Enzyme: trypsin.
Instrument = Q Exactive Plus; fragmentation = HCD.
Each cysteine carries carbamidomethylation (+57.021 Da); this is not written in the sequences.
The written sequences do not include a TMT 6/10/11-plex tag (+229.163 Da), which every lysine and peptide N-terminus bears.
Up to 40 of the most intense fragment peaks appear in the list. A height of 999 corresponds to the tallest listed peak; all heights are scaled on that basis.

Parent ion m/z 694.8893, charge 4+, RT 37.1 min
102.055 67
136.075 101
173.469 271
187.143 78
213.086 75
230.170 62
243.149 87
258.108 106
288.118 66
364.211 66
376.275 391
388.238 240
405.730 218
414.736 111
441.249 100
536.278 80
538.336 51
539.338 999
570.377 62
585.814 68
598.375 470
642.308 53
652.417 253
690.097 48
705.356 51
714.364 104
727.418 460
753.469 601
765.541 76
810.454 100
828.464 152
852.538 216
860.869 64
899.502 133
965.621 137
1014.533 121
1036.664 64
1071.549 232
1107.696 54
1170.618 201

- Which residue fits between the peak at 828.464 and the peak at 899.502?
  A difference of 71.038 is observed; it matches alanine (A), residue mass 71.037.

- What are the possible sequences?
  SAPIETADGVQEIEAALVTLYK
Assignment confidence: 99%

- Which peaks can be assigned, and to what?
  y1+ +K: 376.28
y2+ +Y: 539.34
y3+ +L: 652.42
y4+ +T: 753.47
y5+ +V: 852.54
y6+ +L: 965.62
y7+ +A: 1036.66
y8+ +A: 1107.70
b2+ +SA: 388.24
b4+ +PI: 598.38
b5+ +E: 727.42
b6+ +T: 828.46
b7+ +A: 899.50
b8+ +D: 1014.53
b9+ +G: 1071.55
b10+ +V: 1170.62
b6-H2O+: 810.45
a4+: 570.38
int. QE: 258.11
int. TAD: 288.12
imm(E): 102.06
imm(Y): 136.08
tag ion: 230.17